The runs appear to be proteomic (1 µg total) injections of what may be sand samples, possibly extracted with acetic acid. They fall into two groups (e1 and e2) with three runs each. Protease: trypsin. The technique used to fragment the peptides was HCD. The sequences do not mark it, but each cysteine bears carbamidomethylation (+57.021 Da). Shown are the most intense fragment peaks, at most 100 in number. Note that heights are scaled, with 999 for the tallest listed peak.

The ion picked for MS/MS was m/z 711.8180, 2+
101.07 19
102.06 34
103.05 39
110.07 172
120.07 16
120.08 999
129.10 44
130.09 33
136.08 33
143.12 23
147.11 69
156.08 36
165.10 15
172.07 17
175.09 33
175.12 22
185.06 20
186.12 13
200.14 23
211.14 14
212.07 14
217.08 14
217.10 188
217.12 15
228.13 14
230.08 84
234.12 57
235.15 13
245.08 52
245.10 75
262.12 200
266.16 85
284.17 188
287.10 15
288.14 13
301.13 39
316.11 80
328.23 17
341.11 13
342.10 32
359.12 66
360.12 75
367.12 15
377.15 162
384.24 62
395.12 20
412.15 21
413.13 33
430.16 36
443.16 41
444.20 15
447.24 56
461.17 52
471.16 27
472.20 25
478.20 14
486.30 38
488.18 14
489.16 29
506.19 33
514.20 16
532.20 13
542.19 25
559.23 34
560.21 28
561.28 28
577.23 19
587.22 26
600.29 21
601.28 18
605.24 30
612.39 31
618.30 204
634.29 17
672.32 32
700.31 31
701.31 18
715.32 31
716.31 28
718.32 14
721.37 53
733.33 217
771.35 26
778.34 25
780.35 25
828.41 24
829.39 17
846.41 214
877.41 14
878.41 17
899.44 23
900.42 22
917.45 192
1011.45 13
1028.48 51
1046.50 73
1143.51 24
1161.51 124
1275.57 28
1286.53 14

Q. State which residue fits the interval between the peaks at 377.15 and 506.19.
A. The residue mass of glutamate (E) is 129.04, which matches the gap of 129.04.

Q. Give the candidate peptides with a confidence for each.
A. FNDEALDGNYHK
Match confidence: 0.99

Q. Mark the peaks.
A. 102.06 (imm(E)); 110.07 (imm(H)); 120.08 (imm(F)); 129.10 (y1-18); 130.09 (y1-17); 136.08 (imm(Y)); 147.11 (y1); 230.08 (int(ND)); 234.12 (a2); 245.08 (int(DE)); 262.12 (b2); 266.16 (y2-18); 284.17 (y2); 287.10 (int(DGN)); 301.13 (int(YH)); 316.11 (int(DEA)); 341.11 (int(NDE-18)); 359.12 (int(NDE)); 360.12 (b3-17); 377.15 (b3); 430.16 (int(NDEA)); 447.24 (y3); 478.20 (a4); 488.18 (b4-18); 489.16 (b4-17); 506.19 (b4); 561.28 (y4); 577.23 (b5); 601.28 (y5-17); 618.30 (y5); 715.32 (y6-18); 716.31 (y6-17); 733.33 (y6); 828.41 (y7-18); 829.39 (y7-17); 846.41 (y7); 899.44 (y8-18); 900.42 (y8-17); 917.45 (y8); 1028.48 (y9-18); 1046.50 (y9); 1143.51 (y10-18); 1161.51 (y10); 1275.57 (y11)

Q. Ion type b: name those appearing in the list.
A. b2, b3, b4 and b5.